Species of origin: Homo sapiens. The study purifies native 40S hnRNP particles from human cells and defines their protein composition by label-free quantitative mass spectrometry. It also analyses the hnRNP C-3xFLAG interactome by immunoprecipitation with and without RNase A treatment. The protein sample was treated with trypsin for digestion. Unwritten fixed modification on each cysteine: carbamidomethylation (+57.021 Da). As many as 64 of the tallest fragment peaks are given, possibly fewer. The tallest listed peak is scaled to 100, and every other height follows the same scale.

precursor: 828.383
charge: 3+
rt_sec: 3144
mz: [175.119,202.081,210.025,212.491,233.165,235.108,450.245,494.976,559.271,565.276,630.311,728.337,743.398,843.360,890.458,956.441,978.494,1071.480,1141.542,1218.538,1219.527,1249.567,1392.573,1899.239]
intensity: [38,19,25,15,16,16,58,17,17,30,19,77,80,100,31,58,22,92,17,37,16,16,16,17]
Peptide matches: {"KSDVEAIFSNSSFDLDYDFQR": "almost certain"}
Modified residues: none; Calculated monoisotopic mass: 2482.1288 Da; Protein: Isoform 3 of Heterogeneous nuclear ribonucleoproteins C1/C2 (HNRNPC, P07910-3); Location: 30-50; Protein's organism: Homo sapiens; Precursor neutral mass: 2482.127 Da
Ions assigned: 175.119: y1, 202.081: int(SN), 235.108: int(FS), 450.245: y3, 559.271: b5, 565.276: y4, 630.311: b6, 728.337: y5, 743.398: b7, 843.360: y6, 890.458: b8, 956.441: y7, 1071.480: y8, 1218.538: y9